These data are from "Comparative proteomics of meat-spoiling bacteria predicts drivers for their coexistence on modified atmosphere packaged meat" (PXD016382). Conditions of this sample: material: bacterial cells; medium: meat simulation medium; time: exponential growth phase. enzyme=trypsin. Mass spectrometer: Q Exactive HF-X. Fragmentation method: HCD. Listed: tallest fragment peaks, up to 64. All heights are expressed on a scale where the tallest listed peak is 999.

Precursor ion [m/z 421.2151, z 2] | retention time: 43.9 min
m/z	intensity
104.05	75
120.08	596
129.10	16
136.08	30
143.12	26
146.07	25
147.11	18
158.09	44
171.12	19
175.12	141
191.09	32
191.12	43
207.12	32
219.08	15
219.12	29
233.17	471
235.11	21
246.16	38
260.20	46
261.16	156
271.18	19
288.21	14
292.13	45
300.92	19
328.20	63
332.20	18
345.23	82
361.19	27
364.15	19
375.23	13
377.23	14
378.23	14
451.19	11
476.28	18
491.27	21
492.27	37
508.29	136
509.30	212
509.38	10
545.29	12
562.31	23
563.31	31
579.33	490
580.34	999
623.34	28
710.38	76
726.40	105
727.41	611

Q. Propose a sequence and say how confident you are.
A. MSFTDLK (confident, 99%)

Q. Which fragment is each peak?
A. imm(F) 120.08; y6 710.38; imm(M) 104.05; y2 260.20; a2 191.09; y5 623.34; y4 476.28; y1 147.11; y1-H2O 129.10; b2 219.08; y3 375.23
Likely interfering peptide: IFAYGIR (2+), giving y1 175.12; b2 261.16; y2 288.21; b3 332.20; y3 345.23; y4 508.29; y5 579.33; y6 726.40